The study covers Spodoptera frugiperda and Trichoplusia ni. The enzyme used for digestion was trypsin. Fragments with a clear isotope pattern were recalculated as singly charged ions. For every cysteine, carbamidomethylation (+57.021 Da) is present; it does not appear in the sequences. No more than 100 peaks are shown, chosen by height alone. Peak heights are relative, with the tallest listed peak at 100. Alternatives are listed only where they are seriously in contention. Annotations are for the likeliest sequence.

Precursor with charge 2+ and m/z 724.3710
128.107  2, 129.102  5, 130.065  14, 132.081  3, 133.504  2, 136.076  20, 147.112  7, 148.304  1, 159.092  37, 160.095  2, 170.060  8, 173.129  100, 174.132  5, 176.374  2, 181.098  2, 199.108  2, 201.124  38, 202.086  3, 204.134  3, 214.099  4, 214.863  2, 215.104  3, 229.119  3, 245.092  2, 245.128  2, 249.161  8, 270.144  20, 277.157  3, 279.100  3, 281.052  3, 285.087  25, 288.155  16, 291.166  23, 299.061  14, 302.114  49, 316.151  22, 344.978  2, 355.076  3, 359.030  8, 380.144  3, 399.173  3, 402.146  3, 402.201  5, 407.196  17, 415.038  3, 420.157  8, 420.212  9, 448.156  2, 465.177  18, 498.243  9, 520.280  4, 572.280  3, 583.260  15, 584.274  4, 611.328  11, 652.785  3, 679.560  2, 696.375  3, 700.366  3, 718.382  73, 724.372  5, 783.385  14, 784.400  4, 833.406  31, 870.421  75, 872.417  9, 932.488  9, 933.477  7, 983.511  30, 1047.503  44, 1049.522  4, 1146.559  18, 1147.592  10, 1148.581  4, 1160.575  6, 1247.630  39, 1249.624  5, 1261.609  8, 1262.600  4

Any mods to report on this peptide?
No, none.

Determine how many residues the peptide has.
Residue count: 13.

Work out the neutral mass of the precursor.
With 1.00728 as the proton mass, (m/z − 1.00728) × 2 = 1446.727 Da.

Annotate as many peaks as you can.
147.112	y1
407.196	y3
520.280	y4
718.382	y6
833.406	y7
1047.503	y9
1160.575	y10
1247.630	y11
201.124	b2
288.155	b3
129.102	y1-H2O
700.366	y6-H2O
572.280	y10-NH3²⁺
270.144	b3-H2O
173.129	a2
724.372	p²⁺
181.098	int PT-H2O
199.108	int PT
215.104	int DV
229.119	int LD
316.151	int SLD
174.132	a2 13C

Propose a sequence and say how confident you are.
SISLDVDPTIMEK
Match probability: 0.99

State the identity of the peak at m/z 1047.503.
It is y9 at m/z 1047.503: the last 9 residues (DVDPTIMEK), charge 1+.

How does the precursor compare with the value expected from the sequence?
-0.1 ppm, based on a calculated m/z of 724.3711.

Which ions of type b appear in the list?
b2 and b3.